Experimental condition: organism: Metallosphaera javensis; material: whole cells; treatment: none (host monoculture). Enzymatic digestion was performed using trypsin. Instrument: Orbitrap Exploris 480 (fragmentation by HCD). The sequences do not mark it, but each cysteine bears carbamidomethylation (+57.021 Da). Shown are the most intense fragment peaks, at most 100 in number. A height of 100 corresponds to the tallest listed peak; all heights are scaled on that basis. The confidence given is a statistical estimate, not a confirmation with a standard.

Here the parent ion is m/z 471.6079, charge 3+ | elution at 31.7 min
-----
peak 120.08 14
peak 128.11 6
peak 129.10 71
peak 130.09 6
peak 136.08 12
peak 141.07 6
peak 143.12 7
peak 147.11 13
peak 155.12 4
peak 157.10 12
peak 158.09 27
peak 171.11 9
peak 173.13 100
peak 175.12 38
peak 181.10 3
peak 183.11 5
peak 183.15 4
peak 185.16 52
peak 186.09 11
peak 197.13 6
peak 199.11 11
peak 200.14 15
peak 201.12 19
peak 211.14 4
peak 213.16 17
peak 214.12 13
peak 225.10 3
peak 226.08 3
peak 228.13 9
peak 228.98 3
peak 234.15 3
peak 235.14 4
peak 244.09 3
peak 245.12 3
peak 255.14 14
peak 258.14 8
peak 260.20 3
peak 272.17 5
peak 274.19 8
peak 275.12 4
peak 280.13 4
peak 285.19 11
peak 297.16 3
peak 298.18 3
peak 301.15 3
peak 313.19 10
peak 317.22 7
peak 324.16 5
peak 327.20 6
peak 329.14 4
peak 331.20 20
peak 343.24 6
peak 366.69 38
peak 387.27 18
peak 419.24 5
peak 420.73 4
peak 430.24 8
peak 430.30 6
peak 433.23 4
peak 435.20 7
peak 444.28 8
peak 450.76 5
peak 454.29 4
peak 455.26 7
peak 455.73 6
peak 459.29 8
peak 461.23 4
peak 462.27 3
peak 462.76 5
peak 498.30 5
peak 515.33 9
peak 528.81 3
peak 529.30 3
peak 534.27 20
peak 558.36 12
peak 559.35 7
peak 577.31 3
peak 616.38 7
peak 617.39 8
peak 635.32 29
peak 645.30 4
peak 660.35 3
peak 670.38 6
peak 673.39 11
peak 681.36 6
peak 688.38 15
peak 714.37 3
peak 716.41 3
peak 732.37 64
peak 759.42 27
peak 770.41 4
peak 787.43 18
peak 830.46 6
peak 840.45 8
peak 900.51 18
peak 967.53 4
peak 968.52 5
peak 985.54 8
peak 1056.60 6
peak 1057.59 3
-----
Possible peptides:
- TVGVGVINDVKPSK (0.99)
Modifications: none
Formula: C62H109N17O20
Error: -1.1 ppm
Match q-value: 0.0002
Measured neutral mass: 1411.802 Da
Residues whose order the peaks leave open: T1-V2, G5-V6
Annotation: 129.10 y1-H2O+; 130.09 y1-NH3+; 147.11 y1+; 157.10 y3-H2O++; 173.13 a2+; 183.11 b2-H2O+; 201.12 b2+; 214.12 internal-GVG; 234.15 y2+; 258.14 b3+; 313.19 y3-H2O+; 327.20 internal-VIN; 329.14 internal-NDV; 331.20 y3+; 450.76 y8++; 459.29 y4+; 528.81 y10++; 558.36 y5+; 673.39 y6+; 770.41 y7-NH3+; 787.43 y7+; 900.51 y8+; 1056.60 y10+